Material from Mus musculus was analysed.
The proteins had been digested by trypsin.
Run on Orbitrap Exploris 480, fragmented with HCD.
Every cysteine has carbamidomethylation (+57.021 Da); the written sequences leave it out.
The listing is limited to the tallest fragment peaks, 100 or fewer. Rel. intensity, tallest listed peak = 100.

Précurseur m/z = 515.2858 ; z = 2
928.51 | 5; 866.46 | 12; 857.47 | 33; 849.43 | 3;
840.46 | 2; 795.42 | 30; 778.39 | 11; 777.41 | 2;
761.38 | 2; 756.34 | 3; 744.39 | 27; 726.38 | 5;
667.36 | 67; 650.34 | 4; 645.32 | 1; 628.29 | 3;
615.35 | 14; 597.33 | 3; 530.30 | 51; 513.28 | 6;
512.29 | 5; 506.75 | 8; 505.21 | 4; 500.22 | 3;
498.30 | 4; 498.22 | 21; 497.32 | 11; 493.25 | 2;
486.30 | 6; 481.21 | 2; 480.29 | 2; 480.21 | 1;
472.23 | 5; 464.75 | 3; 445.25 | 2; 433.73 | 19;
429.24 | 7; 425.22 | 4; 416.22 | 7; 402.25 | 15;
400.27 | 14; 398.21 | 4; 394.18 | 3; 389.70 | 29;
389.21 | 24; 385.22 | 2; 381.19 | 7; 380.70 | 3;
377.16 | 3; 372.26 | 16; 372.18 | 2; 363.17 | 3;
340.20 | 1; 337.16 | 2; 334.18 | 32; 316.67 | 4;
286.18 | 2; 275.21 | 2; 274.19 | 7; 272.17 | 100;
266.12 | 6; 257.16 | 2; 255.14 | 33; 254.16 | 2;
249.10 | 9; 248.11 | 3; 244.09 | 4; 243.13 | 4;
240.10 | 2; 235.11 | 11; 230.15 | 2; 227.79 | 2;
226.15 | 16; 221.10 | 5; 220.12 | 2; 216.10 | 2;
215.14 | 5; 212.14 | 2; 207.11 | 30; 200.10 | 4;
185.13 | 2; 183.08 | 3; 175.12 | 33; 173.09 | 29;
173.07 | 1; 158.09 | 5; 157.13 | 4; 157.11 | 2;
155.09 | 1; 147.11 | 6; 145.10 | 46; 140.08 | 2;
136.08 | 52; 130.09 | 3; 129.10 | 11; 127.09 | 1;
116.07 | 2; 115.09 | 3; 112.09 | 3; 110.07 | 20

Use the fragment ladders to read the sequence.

Converting the precursor at m/z 515.2858 (2+) to neutral mass gives 1028.557 Da.

Here is the y series, read from the C-terminus and starting from water plus a proton (19.018):
y1 147.11: +128.09 = K
y2 275.21: +128.10 = K
y3 372.26: +97.05 = P
y4 486.30: +114.04 = N
y5 615.35: +129.05 = E
y6 744.39: +129.04 = E
y7 857.47: +113.08 = L/I
y8 928.51: +71.04 = A
Intact peptide (MH+) less the final y ion: 101.05 = T

With a proton (1.007) as the starting point, the b ladder from the N-terminus reads:
b2 173.09: +172.08 = a gap that could be A + T
b3 286.18: +113.09 = L/I

The matching peptide is TALEENPKK; 1028.550 Da is its calculated mass. These steps cannot tell L from I.

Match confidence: very likely, 90%
Annotation: y1 at 147.11, y2 at 275.21, y3 at 372.26, y4 at 486.30, y5 at 615.35, y6 at 744.39, y7 at 857.47, y7++ at 429.24, y8 at 928.51, y8++ at 464.75, b2 at 173.09, b3 at 286.18, y1-H2O at 129.10, y1-NH3 at 130.09, y5-H2O at 597.33, y6-H2O at 726.38, a2 at 145.10